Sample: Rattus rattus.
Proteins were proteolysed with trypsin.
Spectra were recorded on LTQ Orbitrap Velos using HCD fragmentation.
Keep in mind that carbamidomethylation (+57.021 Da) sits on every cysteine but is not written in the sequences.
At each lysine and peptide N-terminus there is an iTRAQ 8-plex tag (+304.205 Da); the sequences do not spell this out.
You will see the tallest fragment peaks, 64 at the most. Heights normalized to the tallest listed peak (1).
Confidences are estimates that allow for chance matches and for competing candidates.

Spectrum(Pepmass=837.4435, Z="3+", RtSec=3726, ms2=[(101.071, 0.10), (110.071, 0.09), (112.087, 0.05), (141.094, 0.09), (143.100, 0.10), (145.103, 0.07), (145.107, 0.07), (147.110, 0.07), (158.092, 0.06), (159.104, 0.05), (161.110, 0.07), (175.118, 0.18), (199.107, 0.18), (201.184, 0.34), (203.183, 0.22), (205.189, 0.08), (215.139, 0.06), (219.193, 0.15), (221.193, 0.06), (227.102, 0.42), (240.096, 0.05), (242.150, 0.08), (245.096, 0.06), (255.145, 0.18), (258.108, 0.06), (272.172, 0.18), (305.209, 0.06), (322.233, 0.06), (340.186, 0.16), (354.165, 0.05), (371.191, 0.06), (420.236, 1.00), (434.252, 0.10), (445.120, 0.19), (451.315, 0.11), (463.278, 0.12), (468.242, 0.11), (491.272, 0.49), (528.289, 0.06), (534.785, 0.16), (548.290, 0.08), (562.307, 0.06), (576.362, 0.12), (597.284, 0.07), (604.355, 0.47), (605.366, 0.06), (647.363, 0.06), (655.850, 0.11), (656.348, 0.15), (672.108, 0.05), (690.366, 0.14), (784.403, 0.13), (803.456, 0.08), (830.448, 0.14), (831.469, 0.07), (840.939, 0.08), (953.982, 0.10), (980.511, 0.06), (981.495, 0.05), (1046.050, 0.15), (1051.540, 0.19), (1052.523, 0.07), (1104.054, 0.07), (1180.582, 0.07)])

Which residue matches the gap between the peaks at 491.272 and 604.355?
A difference of 113.083 is observed; it matches leucine or isoleucine (L/I), residue mass 113.084.

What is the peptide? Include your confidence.
1. DALPELQELEAGRQQQQPR, probability 0.99

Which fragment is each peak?
101.07 imm. Q, 112.09 imm. R-NH3, 158.09 y1-NH3, 175.12 y1, 199.11 internal-PE-CO, 227.10 internal-PE, 240.10 internal-QE-H2O, 242.15 internal-LQ, 255.15 y2-NH3, 258.11 internal-QE, 272.17 y2, 305.21 whole tag, 340.19 internal-LPE, 371.19 internal-ELQ, 420.24 b1, 463.28 a2, 468.24 internal-PELQ, 491.27 b2, 528.29 y4, 534.79 y9++, 576.36 a3, 597.28 internal-PELQE, 604.36 b3, 605.37 b3 isotope, 655.85 y11++, 656.35 y5, 784.40 y6, 830.45 b5, 840.94 y14++, 953.98 y16++, 980.51 y8-NH3, 1046.05 y18++, 1051.54 y9-NH3, 1180.58 y10-NH3

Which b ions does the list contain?
b1, b2, b3 and b5.

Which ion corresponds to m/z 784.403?
Identity of m/z 784.403: y6 - the last 6 residues (QQQQPR), charge 1+.